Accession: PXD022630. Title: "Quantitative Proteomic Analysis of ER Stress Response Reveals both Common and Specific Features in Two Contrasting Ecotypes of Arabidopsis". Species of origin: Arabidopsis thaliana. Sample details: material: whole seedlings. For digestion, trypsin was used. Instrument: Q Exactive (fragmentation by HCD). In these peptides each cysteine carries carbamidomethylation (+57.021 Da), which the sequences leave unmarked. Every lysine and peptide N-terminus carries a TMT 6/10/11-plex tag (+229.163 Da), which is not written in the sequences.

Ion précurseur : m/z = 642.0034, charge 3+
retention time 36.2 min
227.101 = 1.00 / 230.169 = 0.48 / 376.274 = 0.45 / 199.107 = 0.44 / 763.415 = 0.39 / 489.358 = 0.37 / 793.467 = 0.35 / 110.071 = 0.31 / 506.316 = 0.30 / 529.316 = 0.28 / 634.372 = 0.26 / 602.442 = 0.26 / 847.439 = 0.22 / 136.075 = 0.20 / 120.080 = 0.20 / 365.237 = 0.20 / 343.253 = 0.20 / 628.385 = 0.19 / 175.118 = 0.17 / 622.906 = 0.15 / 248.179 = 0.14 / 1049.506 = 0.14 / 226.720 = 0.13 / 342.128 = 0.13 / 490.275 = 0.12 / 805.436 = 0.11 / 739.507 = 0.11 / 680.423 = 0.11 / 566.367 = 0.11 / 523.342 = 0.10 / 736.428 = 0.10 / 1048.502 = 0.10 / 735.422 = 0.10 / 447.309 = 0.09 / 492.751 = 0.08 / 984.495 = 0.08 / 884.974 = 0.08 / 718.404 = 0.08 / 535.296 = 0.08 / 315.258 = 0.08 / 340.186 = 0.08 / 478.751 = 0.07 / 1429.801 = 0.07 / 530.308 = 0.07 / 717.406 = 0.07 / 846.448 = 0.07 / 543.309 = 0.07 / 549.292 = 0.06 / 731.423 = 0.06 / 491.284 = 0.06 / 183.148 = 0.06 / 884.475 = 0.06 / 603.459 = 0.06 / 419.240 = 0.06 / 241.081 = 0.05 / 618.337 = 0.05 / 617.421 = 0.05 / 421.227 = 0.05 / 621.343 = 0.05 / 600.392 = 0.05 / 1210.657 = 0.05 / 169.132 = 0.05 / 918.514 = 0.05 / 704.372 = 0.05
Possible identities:
1. IYQEISDENLALMR (confidence 99%)
PTMs: only the fixed ones
Theoretical neutral mass: 1922.9975 Da
Intensity explained: 27%
Bond coverage: 10 of 13
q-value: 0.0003
Observed mass: 1922.988 Da
Interpreted peaks: immonium Y 136.075, y1 175.118, whole tag 230.169, a1 315.258, b1 343.253, y3 419.240, y4 490.275, y4 13C 491.284, b2 506.316, b3 634.372, y6 717.406, a4 735.422, b4 763.415, y7 846.448, y9 1048.502